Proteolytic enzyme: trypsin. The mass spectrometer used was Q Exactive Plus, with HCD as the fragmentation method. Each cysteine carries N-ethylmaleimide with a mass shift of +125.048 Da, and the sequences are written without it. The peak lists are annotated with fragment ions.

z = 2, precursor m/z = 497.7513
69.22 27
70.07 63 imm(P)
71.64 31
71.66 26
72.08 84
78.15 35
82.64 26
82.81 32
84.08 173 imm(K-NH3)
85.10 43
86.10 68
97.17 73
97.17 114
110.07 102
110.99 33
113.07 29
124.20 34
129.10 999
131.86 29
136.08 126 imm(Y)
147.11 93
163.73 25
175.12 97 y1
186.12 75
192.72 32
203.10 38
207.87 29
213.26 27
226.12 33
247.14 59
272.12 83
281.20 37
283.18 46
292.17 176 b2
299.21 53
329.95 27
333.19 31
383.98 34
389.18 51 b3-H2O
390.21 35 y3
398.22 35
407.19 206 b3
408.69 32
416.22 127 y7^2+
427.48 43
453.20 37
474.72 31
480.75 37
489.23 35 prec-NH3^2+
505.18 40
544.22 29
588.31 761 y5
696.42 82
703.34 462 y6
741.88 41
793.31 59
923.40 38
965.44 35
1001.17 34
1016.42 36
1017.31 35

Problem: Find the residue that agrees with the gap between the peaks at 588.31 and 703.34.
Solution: The step is 115.03; aspartate (D) has residue mass 115.03 and matches it.

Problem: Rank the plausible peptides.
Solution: YKDPTSQR
Posterior probability: 98%